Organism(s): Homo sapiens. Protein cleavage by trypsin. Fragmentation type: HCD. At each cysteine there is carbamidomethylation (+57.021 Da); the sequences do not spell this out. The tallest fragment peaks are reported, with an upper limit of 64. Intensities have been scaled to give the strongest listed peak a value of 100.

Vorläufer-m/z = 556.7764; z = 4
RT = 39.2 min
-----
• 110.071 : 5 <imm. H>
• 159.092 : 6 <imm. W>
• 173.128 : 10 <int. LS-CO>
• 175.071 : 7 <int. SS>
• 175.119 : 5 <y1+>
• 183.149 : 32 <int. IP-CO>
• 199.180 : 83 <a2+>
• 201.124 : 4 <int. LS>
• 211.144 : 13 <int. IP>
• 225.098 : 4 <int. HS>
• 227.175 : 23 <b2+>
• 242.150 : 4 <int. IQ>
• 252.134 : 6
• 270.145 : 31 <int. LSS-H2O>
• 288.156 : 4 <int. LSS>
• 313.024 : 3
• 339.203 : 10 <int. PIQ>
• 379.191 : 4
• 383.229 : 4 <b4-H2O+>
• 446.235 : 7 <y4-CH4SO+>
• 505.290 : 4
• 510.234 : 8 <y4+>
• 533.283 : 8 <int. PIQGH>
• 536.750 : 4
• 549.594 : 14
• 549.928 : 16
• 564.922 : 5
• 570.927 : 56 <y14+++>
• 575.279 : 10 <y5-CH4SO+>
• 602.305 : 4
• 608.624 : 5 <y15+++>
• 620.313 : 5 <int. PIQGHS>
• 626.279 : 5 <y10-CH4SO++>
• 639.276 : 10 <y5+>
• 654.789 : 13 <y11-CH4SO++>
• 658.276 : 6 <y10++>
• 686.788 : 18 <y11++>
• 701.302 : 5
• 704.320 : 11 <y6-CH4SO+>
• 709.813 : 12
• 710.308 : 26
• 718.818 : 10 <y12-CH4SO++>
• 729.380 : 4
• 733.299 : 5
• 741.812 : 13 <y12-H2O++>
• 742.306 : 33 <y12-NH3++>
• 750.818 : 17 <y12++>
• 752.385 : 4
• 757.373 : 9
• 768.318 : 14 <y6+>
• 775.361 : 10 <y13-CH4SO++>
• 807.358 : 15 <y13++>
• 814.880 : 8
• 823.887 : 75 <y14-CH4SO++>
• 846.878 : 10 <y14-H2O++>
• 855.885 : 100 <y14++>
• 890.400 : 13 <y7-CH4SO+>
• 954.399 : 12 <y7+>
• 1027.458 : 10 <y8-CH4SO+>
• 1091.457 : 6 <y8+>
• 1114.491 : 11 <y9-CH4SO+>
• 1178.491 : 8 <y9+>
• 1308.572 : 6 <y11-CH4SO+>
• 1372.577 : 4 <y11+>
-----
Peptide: LLSSIPIQGHSHWEETSM[Oxidation]R, probability 99%
Precursor mass error: +1.0 ppm
Explained intensity: 85%
Protein match: Globoside alpha-1,3-N-acetylgalactosaminyltransferase 1 (GBGT1, Q8N5D6)
Species: Homo sapiens
Order taken from the database: T16-M18